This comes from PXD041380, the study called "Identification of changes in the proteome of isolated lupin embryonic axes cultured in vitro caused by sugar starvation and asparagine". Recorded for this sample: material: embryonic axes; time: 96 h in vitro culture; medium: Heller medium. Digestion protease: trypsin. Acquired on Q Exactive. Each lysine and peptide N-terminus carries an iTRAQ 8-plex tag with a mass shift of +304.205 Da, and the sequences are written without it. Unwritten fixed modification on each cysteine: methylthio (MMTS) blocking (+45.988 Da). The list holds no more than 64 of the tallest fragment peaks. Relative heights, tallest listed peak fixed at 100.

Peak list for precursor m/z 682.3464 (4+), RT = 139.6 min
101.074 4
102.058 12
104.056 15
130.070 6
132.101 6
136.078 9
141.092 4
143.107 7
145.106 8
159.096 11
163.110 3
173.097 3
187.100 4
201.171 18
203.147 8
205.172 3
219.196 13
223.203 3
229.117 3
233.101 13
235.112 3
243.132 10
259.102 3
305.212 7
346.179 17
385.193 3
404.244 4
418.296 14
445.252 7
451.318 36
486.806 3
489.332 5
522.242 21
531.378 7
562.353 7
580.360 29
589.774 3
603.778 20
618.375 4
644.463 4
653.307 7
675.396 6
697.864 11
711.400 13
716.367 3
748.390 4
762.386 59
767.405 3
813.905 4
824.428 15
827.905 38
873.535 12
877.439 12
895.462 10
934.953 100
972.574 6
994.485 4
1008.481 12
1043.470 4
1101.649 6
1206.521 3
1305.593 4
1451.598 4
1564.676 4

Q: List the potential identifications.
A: LAEQAERYEEMVDFMEK (99%)

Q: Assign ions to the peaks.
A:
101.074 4 unknown
102.058 12 unknown
104.056 15 unknown
130.070 6 unknown
132.101 6 unknown
136.078 9 Y immonium
141.092 4 unknown
143.107 7 unknown
145.106 8 unknown
159.096 11 unknown
163.110 3 unknown
173.097 3 unknown
187.100 4 unknown
201.171 18 unknown
203.147 8 unknown
205.172 3 unknown
219.196 13 unknown
223.203 3 unknown
229.117 3 unknown
233.101 13 unknown
235.112 3 unknown
243.132 10 unknown
259.102 3 unknown
305.212 7 tag ion
346.179 17 unknown
385.193 3 unknown
404.244 4 unknown
418.296 14 b1
445.252 7 unknown
451.318 36 y1
486.806 3 unknown
489.332 5 b2
522.242 21 unknown
531.378 7 unknown
562.353 7 y2-H2O
580.360 29 y2
589.774 3 unknown
603.778 20 unknown
618.375 4 b3
644.463 4 unknown
653.307 7 unknown
675.396 6 unknown
697.864 11 b9^2
711.400 13 y3
716.367 3 unknown
748.390 4 unknown
762.386 59 b10^2
767.405 3 unknown
813.905 4 unknown
824.428 15 unknown
827.905 38 b11^2
873.535 12 unknown
877.439 12 b12^2
895.462 10 unknown
934.953 100 b13^2
972.574 6 unknown
994.485 4 unknown
1008.481 12 b14^2
1043.470 4 unknown
1101.649 6 unknown
1206.521 3 unknown
1305.593 4 unknown
1451.598 4 unknown
1564.676 4 unknown

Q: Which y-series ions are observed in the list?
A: y1, y2 and y3.

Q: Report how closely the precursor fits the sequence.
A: Theoretical m/z = 682.3461, thus error = +0.5 ppm.